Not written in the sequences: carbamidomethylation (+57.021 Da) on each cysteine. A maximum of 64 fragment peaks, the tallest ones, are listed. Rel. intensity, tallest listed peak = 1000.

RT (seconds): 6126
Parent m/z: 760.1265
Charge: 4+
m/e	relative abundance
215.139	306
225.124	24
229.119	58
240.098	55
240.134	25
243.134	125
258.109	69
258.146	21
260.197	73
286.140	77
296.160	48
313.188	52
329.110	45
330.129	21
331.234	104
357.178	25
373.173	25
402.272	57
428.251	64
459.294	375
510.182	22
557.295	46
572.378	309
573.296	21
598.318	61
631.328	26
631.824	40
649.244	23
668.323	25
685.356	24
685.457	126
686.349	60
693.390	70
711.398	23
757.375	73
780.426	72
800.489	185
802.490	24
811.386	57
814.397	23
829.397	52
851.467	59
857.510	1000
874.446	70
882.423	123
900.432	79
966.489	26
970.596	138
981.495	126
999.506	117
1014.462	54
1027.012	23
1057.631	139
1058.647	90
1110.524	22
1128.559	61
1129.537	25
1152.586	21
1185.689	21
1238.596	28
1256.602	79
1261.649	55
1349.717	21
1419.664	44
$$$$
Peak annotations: y2 at 260.20 | y3 at 331.23 | y4 at 402.27 | y5 at 459.29 | y6 at 572.38 | y7 at 685.46 | y8 at 800.49 | y9 at 857.51 | y10 at 970.60 | y11 at 1057.63 | y13 at 1185.69 | b2 at 243.13 | b7 at 829.40 | b8 at 900.43 | b9 at 999.51 | b11 at 1256.60 | b12 at 1419.66 | b2-H2O at 225.12 | b3-H2O at 296.16 | b7-H2O at 811.39 | b8-H2O at 882.42 | b9-H2O at 981.50 | b10-H2O at 1110.52 | b11-H2O at 1238.60 | a2 at 215.14 | internal VE at 229.12 | internal EQ-H2O at 240.10 | internal EK-H2O at 240.13 | internal EQ at 258.11 | internal EK at 258.15 | internal LGD at 286.14 | internal LGAA at 313.19 | internal AEE at 330.13 | internal VEQ at 357.18 | internal SLGD at 373.17 | internal KEAV at 428.25
Candidates:
1. EIAEEKEAVEQYGSSDSGASLGDILGAALK | 99%
Formula: C129H209N33O51
Error: -0.2 ppm
Intensity explained: 78%
Bond coverage: 17 of 29
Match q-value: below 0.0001
Species: Paracoccus denitrificans
Measured neutral mass: 3036.477 Da

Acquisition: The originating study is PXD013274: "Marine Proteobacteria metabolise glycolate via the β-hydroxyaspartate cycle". The sample under study is from Paracoccus denitrificans PD1222. Sample details: strain: PD1222; material: cells; time: mid-exponential phase; extract: SDS lysate, tryptic peptides (SP3). Proteins were digested with trypsin. Note that the instrument was Q Exactive.